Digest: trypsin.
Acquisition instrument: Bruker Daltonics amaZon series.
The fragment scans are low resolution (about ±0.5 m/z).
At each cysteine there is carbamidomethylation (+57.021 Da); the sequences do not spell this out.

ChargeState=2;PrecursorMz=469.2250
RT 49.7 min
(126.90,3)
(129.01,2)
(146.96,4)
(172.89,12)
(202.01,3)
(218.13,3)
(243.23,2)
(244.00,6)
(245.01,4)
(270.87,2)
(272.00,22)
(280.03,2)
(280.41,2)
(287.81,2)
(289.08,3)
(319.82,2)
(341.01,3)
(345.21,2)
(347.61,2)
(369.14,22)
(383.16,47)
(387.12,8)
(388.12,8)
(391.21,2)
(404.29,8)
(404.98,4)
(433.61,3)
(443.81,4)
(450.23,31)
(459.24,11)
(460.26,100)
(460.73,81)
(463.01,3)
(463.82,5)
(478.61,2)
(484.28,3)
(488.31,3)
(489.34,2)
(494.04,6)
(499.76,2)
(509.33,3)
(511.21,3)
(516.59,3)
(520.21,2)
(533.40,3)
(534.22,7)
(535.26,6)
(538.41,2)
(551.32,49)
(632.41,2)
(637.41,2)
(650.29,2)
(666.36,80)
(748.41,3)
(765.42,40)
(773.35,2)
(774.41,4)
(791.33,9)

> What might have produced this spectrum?
* GDVDFDAAK (99%)

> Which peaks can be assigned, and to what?
b2 172.89, y2 218.13, b3 272.00, y3 289.08, b4-H2O 369.14, y7 2+ 383.16, b4 387.12, y4 404.29, precursor-H2O 2+ 460.26, y5 551.32, y6 666.36, y7-NH3 748.41, y7 765.42, b8-H2O 773.35, b8 791.33